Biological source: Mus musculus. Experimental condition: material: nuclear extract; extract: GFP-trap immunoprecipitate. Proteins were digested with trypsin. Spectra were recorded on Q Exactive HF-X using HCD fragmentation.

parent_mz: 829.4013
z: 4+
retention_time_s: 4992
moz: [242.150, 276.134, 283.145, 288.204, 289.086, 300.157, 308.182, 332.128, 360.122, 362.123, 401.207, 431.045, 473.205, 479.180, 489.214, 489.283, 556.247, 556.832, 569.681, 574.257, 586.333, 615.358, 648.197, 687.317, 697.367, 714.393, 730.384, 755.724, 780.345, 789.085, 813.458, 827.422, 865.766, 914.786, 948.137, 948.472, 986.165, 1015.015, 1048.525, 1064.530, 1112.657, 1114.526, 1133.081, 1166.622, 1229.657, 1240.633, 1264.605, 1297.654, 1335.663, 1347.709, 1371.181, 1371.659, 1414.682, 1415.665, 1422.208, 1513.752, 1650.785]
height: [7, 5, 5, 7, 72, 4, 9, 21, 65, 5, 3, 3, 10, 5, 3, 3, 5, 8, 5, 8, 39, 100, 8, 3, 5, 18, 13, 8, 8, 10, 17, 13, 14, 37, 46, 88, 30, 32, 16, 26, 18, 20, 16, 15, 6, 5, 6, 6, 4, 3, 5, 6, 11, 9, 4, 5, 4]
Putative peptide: [Acetyl]-MDALTFDDVHVHFTREEWSLLDPSQKR 0.90
Modified residues: acetylation on the N-terminus; Chemical formula: C147H220N40O46S; Mass error: -2.0 ppm; Matched intensity: 57%; Observed mass: 3313.576 Da
Explained peaks:
mz,ion
289.09,b2
300.16,internal DAL
308.18,y5^2+
332.13,a3
360.12,b3
401.21,internal DALT
473.21,b4
479.18,internal TFDD
556.25,b5-18
574.26,b5
615.36,y5
730.38,y6
755.72,y18^3+
948.14,y23^3+
948.47,y23^3+ isotope
1015.02,y16^2+
1133.08,y18^2+
1229.66,y10
1297.65,y21^2+
1371.18,y22^2+
1513.75,y25^2+